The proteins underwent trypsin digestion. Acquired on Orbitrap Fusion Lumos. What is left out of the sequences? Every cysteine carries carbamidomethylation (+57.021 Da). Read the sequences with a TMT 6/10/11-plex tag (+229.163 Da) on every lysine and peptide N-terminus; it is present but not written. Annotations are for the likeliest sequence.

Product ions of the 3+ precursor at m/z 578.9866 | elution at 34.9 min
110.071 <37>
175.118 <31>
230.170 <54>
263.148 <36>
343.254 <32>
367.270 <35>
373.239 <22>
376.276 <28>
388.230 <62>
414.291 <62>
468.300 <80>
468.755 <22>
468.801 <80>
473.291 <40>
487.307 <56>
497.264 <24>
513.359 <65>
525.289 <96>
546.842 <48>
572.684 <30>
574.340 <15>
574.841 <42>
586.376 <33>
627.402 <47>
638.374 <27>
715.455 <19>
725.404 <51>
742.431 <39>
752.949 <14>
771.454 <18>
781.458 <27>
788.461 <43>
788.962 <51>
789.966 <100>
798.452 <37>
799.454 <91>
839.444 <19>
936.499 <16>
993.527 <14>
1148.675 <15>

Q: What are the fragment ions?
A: {"y1 +R": 175.12, "y4 +GGV": 388.23, "y5 +H": 525.29, "y5²⁺": 263.15, "y6 +L": 638.37, "y7 +S": 725.40, "y8 +N": 839.44, "y9 +P": 936.50, "y9²⁺": 468.76, "y10 +G": 993.53, "y10²⁺": 497.26, "b1 +L": 343.25, "b2 +A": 414.29, "b3 +V": 513.36, "b4 +N": 627.40, "b5 +N(deam)": 742.43, "b6 +G": 799.45, "a6": 771.45, "imm. H": 110.07, "intact tag": 230.17}

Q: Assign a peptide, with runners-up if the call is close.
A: LAVNN(deam)GPNSLHGGVR - very strong, 99%

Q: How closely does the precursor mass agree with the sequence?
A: The theoretical value, m/z 578.9865, yields a relative error of +0.2 ppm.

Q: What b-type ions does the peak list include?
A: b1, b2, b3, b4, b5 and b6.